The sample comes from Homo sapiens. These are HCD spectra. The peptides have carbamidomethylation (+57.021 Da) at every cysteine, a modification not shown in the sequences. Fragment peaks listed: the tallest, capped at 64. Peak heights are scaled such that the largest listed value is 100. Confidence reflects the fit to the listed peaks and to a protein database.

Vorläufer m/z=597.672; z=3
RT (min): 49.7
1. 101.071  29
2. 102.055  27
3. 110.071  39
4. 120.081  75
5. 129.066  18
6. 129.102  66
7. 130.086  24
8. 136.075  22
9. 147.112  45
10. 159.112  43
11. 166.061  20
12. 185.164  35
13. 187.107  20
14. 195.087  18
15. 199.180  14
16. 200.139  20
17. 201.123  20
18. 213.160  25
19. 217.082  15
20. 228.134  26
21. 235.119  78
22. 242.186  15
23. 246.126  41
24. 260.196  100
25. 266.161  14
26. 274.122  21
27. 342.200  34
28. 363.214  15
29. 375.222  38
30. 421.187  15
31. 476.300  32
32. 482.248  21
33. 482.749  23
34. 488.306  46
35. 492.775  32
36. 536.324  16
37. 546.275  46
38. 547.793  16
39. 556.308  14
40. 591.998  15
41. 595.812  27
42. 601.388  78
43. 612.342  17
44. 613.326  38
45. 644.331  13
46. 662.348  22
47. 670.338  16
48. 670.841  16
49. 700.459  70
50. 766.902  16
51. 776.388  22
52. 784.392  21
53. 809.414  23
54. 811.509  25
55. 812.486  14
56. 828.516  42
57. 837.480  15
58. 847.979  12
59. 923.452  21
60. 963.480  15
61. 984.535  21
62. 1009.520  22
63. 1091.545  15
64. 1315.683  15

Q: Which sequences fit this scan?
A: PHKLPSSSEQVILDLK
Estimated confidence: very strong

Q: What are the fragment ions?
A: 101.071 is imm Q, 102.055 is imm E, 110.071 is imm H, 129.102 is y1-H2O, 130.086 is y1-NH3, 147.112 is y1, 185.164 is VI-CO internal, 200.139 is QV-CO internal, 213.160 is VI internal, 217.082 is SE internal, 228.134 is QV internal, 235.119 is b2, 242.186 is y2-H2O, 260.196 is y2, 266.161 is HK internal, 342.200 is ILD internal, 363.214 is b3, 375.222 is y3, 476.300 is b4, 482.248 is b9++, 482.749 is b9++ M+1, 488.306 is y4, 546.275 is b10++, 591.998 is parent-NH3+++, 595.812 is b11++, 601.388 is y5, 700.459 is y6, 828.516 is y7, 963.480 is b9, 1091.545 is b10

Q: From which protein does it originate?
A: Protein MTSS 1 (MTSS1, O43312), residues 233 to 248.

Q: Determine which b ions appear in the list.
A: b2, b3, b4, b9, b10 and b11.

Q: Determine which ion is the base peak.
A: m/z 260.196 is assigned as y2, that is, the last 2 residues (LK), charge 1+.

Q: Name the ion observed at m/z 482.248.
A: Peak m/z 482.248 -> b9++: the first 9 residues (PHKLPSSSE), charge 2+.